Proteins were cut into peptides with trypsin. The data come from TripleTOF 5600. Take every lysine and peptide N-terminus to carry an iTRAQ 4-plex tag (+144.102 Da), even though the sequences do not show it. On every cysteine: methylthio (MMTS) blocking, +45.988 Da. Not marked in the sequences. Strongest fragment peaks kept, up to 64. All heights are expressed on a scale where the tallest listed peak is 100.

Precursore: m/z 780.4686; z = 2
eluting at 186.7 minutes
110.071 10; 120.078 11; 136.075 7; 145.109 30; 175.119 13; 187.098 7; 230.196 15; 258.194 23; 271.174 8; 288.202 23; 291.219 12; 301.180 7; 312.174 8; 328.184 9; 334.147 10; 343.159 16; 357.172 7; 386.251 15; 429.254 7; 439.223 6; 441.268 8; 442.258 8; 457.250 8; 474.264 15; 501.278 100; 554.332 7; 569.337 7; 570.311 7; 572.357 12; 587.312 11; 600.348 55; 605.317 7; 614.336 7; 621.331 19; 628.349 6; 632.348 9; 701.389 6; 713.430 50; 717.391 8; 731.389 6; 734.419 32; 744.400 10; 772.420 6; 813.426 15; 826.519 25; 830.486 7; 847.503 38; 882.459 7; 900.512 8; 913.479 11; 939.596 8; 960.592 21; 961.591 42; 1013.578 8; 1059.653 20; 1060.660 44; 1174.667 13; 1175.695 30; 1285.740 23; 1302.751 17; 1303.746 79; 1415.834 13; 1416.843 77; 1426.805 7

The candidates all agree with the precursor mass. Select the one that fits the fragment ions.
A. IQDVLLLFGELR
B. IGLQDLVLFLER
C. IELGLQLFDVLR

Option A.

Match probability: 99%
Fragment assignments:
175.119 y(1) +R
288.202 y(2) +L
474.264 y(4) +GE
621.331 y(5) +F
734.419 y(6) +L
847.503 y(7) +L
960.592 y(8) +L
1059.653 y(9) +V
1174.667 y(10) +D
1302.751 y(11) +Q
258.194 b(1) +I
386.251 b(2) +Q
501.278 b(3) +D
600.348 b(4) +V
713.430 b(5) +L
826.519 b(6) +L
939.596 b(7) +L
271.174 y(2)-NH3
717.391 y(6)-NH3
830.486 y(7)-NH3
230.196 a(1)
328.184 internal-DVL
343.159 internal-QDV
441.268 internal-DVLL
120.078 Imm-F
145.109 tag ion